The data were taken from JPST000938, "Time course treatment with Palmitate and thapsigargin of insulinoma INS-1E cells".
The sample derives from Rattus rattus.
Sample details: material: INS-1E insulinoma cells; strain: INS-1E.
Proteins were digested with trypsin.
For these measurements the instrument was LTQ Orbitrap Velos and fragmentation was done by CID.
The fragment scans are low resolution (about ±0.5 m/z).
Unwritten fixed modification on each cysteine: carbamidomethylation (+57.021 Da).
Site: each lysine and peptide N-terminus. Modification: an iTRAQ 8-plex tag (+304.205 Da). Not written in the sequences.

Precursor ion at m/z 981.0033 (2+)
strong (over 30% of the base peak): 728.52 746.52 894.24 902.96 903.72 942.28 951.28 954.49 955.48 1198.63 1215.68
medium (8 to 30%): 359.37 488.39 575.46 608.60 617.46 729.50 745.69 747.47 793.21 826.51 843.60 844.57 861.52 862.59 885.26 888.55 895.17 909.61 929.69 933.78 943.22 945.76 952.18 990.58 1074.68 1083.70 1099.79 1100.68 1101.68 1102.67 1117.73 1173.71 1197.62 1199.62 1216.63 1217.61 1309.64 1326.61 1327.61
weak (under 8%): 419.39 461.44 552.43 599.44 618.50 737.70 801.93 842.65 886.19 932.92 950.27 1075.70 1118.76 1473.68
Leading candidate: RRQPEEDEEELAR
Match confidence: confident, 99%
Molecular formula: C73[13C]7H133N26[15N]O30
Precursor error: +0.2 ppm
Share of listed intensity explained: 44%
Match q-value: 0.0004
Protein: AP-3 complex subunit delta-1 (Ap3d1, F7F0K5)
Position in protein: 655-667
Neutral mass: 1959.992 Da
Stretches of unproven order: R2-Q3, L11-A12
Ion assignments: 359.37 is y3 +LAR, 488.39 is y4 +E, 746.52 is y6 +EE, 861.52 is y7 +D, 990.58 is y8 +E, 1216.63 is y10 +PE, 461.44 is b1 +R, 745.69 is b3 +RQ, 842.65 is b4 +P, 1100.68 is b6 +EE, 1215.68 is b7 +D, 1473.68 is b9 +EE, 737.70 is b9++, 801.93 is b10++ +E, 894.24 is b12++ +LA, 1327.61 is y11-NH3, 728.52 is b3-NH3, 1083.70 is b6-NH3, 617.46 is y5 or b2, 1198.63 is b7-NH3 or y10-H2O, 729.50 is b3-NH3 13C, 747.47 is y6 13C, 862.59 is y7 13C, 1101.68 is b6 13C, 1217.61 is y10 13C